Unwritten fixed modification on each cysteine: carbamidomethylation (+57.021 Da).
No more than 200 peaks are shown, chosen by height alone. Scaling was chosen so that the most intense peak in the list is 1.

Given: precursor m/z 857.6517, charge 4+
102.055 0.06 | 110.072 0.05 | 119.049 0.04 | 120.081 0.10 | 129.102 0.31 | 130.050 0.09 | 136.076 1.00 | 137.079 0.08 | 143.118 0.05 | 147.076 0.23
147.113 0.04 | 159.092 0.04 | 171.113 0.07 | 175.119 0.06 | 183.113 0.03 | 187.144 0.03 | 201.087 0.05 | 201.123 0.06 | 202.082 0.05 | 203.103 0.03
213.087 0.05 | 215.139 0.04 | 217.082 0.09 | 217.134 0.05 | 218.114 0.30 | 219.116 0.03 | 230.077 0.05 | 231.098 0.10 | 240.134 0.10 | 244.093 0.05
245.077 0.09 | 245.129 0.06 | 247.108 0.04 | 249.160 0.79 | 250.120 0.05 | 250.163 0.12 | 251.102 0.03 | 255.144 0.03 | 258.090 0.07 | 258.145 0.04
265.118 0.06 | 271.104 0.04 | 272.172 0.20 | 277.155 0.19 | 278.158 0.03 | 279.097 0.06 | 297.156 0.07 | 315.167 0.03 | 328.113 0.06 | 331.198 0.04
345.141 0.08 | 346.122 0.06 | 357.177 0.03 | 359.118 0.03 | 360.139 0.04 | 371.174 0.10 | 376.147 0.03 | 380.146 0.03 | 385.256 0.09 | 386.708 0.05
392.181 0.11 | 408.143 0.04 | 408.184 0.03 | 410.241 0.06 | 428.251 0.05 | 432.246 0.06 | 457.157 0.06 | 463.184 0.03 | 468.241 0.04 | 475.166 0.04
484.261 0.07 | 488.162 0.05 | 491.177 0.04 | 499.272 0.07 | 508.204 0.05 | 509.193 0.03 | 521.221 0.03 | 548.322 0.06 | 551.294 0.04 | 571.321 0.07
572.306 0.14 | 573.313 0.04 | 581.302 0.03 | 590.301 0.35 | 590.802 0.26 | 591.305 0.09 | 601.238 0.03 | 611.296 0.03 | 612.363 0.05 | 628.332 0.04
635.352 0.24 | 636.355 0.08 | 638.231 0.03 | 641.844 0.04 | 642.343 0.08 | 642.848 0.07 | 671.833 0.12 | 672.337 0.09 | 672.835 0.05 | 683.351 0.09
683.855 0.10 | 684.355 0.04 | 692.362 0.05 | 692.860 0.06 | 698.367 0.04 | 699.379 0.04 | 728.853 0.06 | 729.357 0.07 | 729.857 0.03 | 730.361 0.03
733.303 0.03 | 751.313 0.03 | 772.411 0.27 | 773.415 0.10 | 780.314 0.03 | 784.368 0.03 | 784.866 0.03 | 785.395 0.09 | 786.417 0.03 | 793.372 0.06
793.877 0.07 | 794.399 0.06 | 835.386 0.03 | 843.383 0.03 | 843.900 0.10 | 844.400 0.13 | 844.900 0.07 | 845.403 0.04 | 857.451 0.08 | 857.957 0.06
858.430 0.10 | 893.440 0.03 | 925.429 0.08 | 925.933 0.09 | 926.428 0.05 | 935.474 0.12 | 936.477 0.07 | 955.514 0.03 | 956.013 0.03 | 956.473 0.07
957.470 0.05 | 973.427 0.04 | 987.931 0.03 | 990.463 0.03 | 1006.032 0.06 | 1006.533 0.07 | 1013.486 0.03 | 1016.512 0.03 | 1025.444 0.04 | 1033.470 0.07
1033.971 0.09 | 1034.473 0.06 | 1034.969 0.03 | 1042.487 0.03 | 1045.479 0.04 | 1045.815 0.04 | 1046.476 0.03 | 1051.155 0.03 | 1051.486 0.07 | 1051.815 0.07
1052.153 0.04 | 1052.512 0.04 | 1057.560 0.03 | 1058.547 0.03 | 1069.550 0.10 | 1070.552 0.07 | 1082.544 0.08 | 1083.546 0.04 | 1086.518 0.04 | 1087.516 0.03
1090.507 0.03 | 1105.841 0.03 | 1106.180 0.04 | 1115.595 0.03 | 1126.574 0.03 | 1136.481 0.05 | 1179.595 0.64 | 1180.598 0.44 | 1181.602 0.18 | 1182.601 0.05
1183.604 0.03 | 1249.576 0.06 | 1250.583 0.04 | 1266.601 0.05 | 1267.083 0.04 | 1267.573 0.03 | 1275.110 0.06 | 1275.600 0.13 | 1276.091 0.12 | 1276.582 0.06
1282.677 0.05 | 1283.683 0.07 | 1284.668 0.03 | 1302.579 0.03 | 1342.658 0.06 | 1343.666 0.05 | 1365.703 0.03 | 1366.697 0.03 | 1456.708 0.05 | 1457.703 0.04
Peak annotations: 175.119 y1, 272.172 y2, 385.256 y3, 548.322 y4, 635.352 y5, 772.411 y6, 386.708 y6 2+, 258.145 y6 3+, 935.474 y7, 468.241 y7 2+, 1082.544 y8, 1179.595 y9, 590.301 y9 2+, 1342.658 y10, 671.833 y10 2+, 1456.708 y11, 728.853 y11 2+, 793.372 y12 2+, 843.900 y13 2+, 925.429 y14 2+, 1033.470 y16 2+, 277.155 b2, 392.181 b3, 255.144 y2-NH3, 581.302 y9-H2O 2+, 784.368 y12-H2O 2+, 784.866 y12-NH3 2+, 835.386 y13-NH3 2+, 249.160 a2, 183.113 int. LS-H2O, 201.123 int. LS, 203.103 int. TE-CO, 213.087 int. TE-H2O, 217.082 int. SE, 217.134 int. PF-CO, 231.098 int. TE, 244.093 int. EN, 245.129 int. PF, 247.108 int. YT-H2O, 251.102 int. SY, 258.090 int. PC, 265.118 int. YT, 279.097 int. YD, 345.141 int. TEN, 371.174 int. PCL, 380.146 int. SEY, 484.261 int. PCLL, 499.272 int. KPCL, 508.204 int. YTEN, 102.055 imm(E), 110.072 imm(H), 120.081 imm(F), 136.076 imm(Y), 137.079 imm(Y) isotope, 250.163 a2 isotope, 278.158 b2 isotope, 590.802 y9 2+ isotope, 591.305 y9 2+ 2nd isotope, 636.355 y5 isotope, 672.337 y10 2+ isotope, 672.835 y10 2+ 2nd isotope, 729.357 y11 2+ isotope, 729.857 y11 2+ 2nd isotope, 730.361 y11 2+ 3rd isotope, 773.415 y6 isotope, 793.877 y12 2+ isotope, 844.400 y13 2+ isotope, 844.900 y13 2+ 2nd isotope, 845.403 y13 2+ 3rd isotope, 925.933 y14 2+ isotope, 926.428 y14 2+ 2nd isotope, 936.477 y7 isotope, 1033.971 y16 2+ isotope, 1034.473 y16 2+ 2nd isotope, 1034.969 y16 2+ 3rd isotope, 1083.546 y8 isotope, 1180.598 y9 isotope, 1181.602 y9 2nd isotope, 1182.601 y9 3rd isotope, 1343.666 y10 isotope, 1457.703 y11 isotope
First choice: IYDKTEKPCLLSEYTENYPFYHSYLPR picked at isotope +1 (prob. 90%)
PTMs: only the fixed ones
Molecular formula: C159H228N36O47S
Theoretical neutral mass: 3425.6278 Da
Intensity explained: 58%
Protein: Stabilizer of axonemal microtubules 1 (SAXO1, Q8IYX7)
Protein's organism: Homo sapiens
Neutral mass: 3426.578 Da (M+1 peak)
Residues the ladder does not order: I1-Y2, K4-L11, S12-E13

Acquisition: The material is from Homo sapiens. Experimental condition: material: ejaculated spermatozoa. Cleaved with trypsin. The fragmentation method was HCD.